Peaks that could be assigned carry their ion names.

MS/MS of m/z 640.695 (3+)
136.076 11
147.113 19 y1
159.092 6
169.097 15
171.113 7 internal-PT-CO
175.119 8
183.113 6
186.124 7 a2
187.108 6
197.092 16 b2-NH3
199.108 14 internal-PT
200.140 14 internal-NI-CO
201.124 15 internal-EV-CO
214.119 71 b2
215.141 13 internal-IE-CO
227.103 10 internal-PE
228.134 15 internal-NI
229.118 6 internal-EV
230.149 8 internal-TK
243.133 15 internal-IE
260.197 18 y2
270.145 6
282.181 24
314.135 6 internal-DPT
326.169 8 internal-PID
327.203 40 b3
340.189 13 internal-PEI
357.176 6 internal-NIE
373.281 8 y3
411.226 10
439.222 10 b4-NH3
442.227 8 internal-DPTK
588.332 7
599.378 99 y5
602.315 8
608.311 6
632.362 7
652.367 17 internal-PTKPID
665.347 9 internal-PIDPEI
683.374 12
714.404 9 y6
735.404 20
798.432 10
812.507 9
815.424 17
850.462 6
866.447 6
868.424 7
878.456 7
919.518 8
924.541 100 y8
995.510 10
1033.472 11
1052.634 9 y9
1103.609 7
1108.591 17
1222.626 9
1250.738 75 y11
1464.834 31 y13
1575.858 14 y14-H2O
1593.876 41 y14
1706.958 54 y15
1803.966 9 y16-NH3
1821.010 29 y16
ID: VNIEVDPTKPIDPEIIK
Confidence: 99%
Lower-ranked matches: none close
Modifications: none
Share of listed intensity explained: 75%
Bond coverage: 12 of 16
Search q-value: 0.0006
Protein's organism: Sordaria macrospora
Measured neutral mass: 1919.063 Da

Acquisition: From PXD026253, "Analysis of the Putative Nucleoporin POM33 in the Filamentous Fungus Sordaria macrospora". Organism of origin: Sordaria macrospora. Experimental condition: material: mycelium; medium: biomalt maize medium (BMM), liquid; time: 3 days growth; extract: anti-TagRFP-T pulldown, in-gel tryptic digest. The sample was digested using trypsin. The instrument used was Q Exactive HF. Fragment m/z values are singly charged equivalents where a charge could be assigned, and as recorded otherwise.